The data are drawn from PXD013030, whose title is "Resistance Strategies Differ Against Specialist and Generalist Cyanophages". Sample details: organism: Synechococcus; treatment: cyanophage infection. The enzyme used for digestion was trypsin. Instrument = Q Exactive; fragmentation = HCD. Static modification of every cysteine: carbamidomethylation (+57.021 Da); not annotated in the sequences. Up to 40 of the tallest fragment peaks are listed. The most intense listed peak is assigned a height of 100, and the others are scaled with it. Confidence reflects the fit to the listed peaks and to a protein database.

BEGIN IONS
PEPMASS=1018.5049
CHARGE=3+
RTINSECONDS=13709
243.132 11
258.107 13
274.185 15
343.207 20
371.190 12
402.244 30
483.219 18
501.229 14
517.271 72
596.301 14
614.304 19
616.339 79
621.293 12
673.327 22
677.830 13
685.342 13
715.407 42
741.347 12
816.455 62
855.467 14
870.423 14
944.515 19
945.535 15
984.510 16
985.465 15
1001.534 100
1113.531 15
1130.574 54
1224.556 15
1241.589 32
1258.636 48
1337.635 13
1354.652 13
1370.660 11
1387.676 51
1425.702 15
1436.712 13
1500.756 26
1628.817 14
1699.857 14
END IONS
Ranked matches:
* EISNGIANADQQLAQLEQEGQTVVDQVR	confident, 99%
PTMs: none | Formula: C126H209N39O49 | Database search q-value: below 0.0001 | Residues whose order the peaks leave open: E1-I2, S3-G5, I6-A7, N8-A9, Q11-L13, V27-R28
Explained peaks:
274.19: y2+
402.24: y3+
517.27: y4+
616.34: y5+
715.41: y6+
816.46: y7+
944.52: y8+
1001.53: y9+
1130.57: y10+
1258.64: y11+
1387.68: y12+
1500.76: y13+
1628.82: y14+
1699.86: y15+
243.13: b2+
501.23: b5+
685.34: b7+
870.42: b9+
985.47: b10+
1354.65: b13+
1425.70: b14+
984.51: y9-NH3+
1370.66: y12-NH3+
483.22: b5-H2O+
596.30: b6-H2O+
1224.56: b12-NH3+
1337.64: b13-NH3+
258.11: internal EQ
371.19: internal QLE